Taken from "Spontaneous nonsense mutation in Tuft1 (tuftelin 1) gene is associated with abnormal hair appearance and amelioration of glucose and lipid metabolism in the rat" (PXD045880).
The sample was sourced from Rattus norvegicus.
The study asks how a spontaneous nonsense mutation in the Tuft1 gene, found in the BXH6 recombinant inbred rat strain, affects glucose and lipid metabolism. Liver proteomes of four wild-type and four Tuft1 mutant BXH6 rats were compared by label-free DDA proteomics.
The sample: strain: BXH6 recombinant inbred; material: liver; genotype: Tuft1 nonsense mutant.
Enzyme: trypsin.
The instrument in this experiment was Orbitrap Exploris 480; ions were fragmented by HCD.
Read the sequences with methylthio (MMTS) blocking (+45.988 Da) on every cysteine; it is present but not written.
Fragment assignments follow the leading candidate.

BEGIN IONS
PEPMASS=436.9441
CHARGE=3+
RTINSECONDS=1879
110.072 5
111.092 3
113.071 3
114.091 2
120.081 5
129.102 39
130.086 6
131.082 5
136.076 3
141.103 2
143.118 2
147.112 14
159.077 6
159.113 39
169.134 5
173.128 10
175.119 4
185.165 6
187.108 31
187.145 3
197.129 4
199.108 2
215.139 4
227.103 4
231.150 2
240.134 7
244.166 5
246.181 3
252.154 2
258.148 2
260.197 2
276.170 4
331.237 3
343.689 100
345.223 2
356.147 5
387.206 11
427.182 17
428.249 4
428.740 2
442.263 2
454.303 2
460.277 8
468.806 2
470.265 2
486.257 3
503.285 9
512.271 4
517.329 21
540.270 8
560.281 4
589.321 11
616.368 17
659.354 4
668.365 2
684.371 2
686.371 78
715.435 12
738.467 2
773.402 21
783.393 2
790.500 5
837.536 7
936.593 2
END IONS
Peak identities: 147.11 is y1, 244.17 is y2, 454.30 is y4, 738.47 is y6, 837.54 is y7, 936.59 is y8, 468.81 is y8++, 517.33 is y9++, 276.17 is b2, 129.10 is y1-H2O, 130.09 is y1-NH3, 345.22 is a3, 120.08 is F immonium
Best candidate: FKPVVQRPLPK [90%]
Mass error: +2.1 ppm
Intensity explained: 18%
Bond coverage: 7 of 10
Source protein: Protein cordon-bleu (Cobl, D3ZUI5)
Location: 967-977
Order taken from the database: F1-K2, Q6-R7, P8-L9
Likely interfering peptide: VSPEEAIK (2+, m/z 436.74): 187.11 is b2, 260.20 is y2, 331.24 is y3, 460.28 is y4, 589.32 is y5, 686.37 is y6, 773.40 is y7